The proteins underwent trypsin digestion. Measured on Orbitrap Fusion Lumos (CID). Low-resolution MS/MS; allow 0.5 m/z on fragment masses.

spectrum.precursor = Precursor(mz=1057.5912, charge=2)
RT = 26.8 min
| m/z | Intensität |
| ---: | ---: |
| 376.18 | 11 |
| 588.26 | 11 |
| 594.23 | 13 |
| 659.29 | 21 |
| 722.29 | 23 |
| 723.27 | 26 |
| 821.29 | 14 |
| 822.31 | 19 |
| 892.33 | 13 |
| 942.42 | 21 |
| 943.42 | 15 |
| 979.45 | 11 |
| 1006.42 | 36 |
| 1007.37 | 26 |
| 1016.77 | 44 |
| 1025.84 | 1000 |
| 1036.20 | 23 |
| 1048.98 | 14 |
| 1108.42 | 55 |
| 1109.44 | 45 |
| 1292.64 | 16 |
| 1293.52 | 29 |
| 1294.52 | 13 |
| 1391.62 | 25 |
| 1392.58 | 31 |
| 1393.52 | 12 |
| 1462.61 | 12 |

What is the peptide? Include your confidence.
{"[+229.1629]-GLGHQVATDALVAM[+15.9949]EK[+229.1629]": "99%"}

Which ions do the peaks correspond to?
1108.42  b9
1109.44  b9 isotope
1006.42  y7
1392.58  y11
1293.52  y10
723.27  y4
1007.37  y7 isotope
1391.62  b12
722.29  b5
822.31  y5
1292.64  b11
821.29  b6
1294.52  y10 isotope
594.23  b4
892.33  b7
1462.61  b13
1393.52  y11 isotope
376.18  y1

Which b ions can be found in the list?
b4, b5, b6, b7, b9, b11, b12 and b13.

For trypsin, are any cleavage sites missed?
Missed sites: 0.

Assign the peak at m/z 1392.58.
The signal at m/z 1392.58 corresponds to y11, namely the last 11 residues (VATDALVAMEK), charge 1+.